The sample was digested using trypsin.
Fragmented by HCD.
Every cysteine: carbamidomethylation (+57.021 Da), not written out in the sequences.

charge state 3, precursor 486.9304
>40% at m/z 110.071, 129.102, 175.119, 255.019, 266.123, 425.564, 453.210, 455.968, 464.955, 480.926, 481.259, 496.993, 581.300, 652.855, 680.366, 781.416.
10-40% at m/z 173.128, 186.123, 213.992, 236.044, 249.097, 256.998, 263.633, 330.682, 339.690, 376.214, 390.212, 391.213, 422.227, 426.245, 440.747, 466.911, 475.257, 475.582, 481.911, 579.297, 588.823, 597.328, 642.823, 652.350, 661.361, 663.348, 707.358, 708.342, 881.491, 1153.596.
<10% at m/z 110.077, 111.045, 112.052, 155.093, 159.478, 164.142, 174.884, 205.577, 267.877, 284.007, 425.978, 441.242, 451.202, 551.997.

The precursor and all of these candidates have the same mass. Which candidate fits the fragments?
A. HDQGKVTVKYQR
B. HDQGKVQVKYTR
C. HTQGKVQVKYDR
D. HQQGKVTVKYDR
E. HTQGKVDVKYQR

Answer: D, HQQGKVTVKYDR. Matched b and y ions per candidate: 2 for A, 2 for B, 6 for C, 14 for D and 2 for E.

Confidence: confident, 99%
Marked peaks:
* 110.071 = Imm-H
* 175.119 = y(1)
* 186.123 = internal GK
* 249.097 = b(2)-17
* 266.123 = b(2)
* 330.682 = b(6)-18^2
* 339.690 = b(6)^2
* 390.212 = b(7)^2
* 391.213 = y(6)^2
* 440.747 = y(7)^2
* 441.242 = y(11)^3
* 451.202 = b(4)
* 453.210 = y(3)
* 480.926 = parent-18^3
* 481.259 = parent-17^3
* 579.297 = b(5)
* 581.300 = y(4)
* 588.823 = y(10)-17^2
* 597.328 = y(10)^2
* 642.823 = b(11)^2
* 652.350 = y(11)-18^2
* 652.855 = y(11)-17^2
* 661.361 = y(11)^2
* 663.348 = y(5)-17
* 680.366 = y(5)
* 781.416 = y(6)